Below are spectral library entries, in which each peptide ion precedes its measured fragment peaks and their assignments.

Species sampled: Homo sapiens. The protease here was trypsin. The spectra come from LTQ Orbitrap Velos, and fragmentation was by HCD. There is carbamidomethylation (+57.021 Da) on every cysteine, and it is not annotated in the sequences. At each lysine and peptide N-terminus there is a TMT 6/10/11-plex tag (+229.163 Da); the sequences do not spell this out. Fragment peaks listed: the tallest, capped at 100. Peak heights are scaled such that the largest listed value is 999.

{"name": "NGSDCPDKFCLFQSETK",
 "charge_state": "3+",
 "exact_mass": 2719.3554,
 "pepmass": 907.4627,
 "msms": {"101.071": [27, "imm Q"],"102.055": [21, "imm E"],"110.071": 316,"120.081": [52, "imm F"],"133.043": [31, "imm C(cam)"],"136.076": 28,"157.133": 19,"158.093": 32,"158.136": 29,"173.150": 54,"175.119": 137,"175.156": 64,"186.153": 43,"188.160": 112,"216.098": 19,"229.129": 27,"229.167": 29,"230.170": [999, "tag ion"],"246.127": 35,"246.156": 25,"247.197": 25,"248.181": 55,"249.098": 19,"267.109": 42,"273.212": 29,"315.260": 23,"316.218": [77, "a1"],"330.270": 32,"343.254": 33,"344.213": [330, "b1"],"345.197": 31,"376.276": [190, "y1"],"401.235": [31, "b2"],"415.287": 23,"421.191": [19, "internal FCL"],"429.089": 30,"429.302": 68,"443.282": 32,"445.120": 490,"445.270": 36,"445.298": 28,"457.297": 86,"460.270": [30, "a3"],"462.246": 34,"473.328": 40,"477.324": [92, "y2"],"481.817": 56,"488.266": [31, "b3"],"495.929": 25,"496.263": 30,"529.332": 38,"531.308": 33,"556.366": 41,"558.344": 20,"561.357": 19,"570.381": 66,"603.294": [248, "b4"],"606.368": [40, "y3"],"614.325": 21,"655.434": 29,"660.867": 22,"666.836": [27, "b8²⁺"],"693.397": [121, "y4"],"718.453": 29,"726.371": 25,"732.398": 19,"735.329": [46, "a5"],"740.868": 22,"743.390": 30,"763.323": [84, "b5"],"774.880": 21,"775.879": 21,"806.386": 48,"820.383": [46, "b10²⁺"],"821.457": [73, "y5"],"852.049": 26,"862.929": 26,"864.408": 58,"873.486": [19, "y10²⁺"],"936.962": 23,"947.523": 23,"948.526": 30,"968.525": [69, "y6"],"975.403": [140, "b7"],"992.432": 27,"995.403": 20,"1095.479": 21,"1241.641": [31, "y8"],"1242.545": 28,"1243.545": 34,"1355.634": 34,"1356.635": 39,"1388.715": [23, "y9"],"1516.990": 28,"1589.842": 19,"1638.773": 19,"1654.792": 48,"1655.798": 83,"1927.808": 35,"1942.419": 24}}
ID confidence: very strong